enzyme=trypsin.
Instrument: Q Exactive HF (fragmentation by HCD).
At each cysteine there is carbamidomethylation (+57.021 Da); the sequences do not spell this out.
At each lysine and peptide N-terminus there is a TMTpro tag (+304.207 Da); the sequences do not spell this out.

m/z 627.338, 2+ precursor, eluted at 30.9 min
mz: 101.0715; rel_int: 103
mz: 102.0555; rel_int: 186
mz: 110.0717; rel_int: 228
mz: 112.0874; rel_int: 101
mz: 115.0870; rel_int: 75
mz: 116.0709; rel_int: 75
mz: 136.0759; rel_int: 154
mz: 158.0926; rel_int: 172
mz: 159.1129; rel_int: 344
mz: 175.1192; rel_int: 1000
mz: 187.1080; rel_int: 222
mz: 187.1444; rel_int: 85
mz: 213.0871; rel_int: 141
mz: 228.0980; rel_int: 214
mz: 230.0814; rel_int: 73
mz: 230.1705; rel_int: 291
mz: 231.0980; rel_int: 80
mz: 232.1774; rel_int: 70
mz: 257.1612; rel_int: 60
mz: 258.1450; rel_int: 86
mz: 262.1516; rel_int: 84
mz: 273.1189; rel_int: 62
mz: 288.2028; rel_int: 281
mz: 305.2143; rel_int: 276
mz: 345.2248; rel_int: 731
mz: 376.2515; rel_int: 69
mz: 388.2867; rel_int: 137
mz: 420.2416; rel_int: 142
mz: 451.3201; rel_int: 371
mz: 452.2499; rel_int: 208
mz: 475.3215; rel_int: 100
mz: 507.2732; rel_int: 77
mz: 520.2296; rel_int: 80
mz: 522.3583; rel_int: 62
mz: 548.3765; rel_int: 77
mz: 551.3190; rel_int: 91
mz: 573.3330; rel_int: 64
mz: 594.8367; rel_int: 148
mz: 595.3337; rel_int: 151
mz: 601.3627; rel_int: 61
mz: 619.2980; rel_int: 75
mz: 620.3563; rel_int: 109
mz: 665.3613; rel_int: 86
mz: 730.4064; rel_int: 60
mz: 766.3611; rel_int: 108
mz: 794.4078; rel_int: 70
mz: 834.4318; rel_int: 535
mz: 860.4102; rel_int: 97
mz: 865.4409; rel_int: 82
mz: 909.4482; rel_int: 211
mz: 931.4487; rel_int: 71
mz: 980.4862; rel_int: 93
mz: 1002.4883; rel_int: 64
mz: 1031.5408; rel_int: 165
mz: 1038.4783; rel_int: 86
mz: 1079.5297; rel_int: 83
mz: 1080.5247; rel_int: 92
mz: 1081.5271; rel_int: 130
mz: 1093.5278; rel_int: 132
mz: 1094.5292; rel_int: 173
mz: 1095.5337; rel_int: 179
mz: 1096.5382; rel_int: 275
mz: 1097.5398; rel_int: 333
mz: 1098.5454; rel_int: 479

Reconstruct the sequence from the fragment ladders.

The precursor at m/z 627.338 with charge 2+ has a neutral mass of 1252.661 Da.

We read the y series from the C-terminus, starting from water plus a proton (19.018):
y1 175.1192: +156.1014 = R
y3 345.2248: +170.1056 = a gap that fits A + V, or G + L/I (order open)
y(n) 834.4318: +489.2070 = a gap that this step does not resolve
Final y -> MH+: 419.24 = D with the terminal +304.21

b series | from N-terminus | start H+ (1.007):
b1 420.2416: +419.2343 = D with the terminal +304.21
b2 507.2732: +87.0316 = S
b3 620.3563: +113.0831 = L/I
b(n) 909.4482: +289.0919 = a gap that fits C(+57.02) + E (order open)
b(n) 980.4862: +71.0380 = A
Subtract the last b ion from the whole peptide (MH+, less water): 255.17 = a gap that fits R + V (order open)

b 980.4862 plus y 175.1192 differs from the neutral mass plus two protons by 99.07 = V

These singly charged ions give only part of the sequence: DSL<gap 289.0919>AVR. Read L as L or I.

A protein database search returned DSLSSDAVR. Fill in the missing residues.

SSD accounts for the 289.0919 gap (calc. 289.091).
Peptide mass: 1252.658 Da (calculated).

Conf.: 0.99
Annotated peaks:
- 112.0874: imm. R-NH3
- 158.0926: y1-NH3
- 175.1192: y1
- 257.1612: y2-NH3
- 305.2143: tag ion
- 345.2248: y3
- 420.2416: b1
- 507.2732: b2
- 620.3563: b3
- 834.4318: y8
- 909.4482: b6
- 980.4862: b7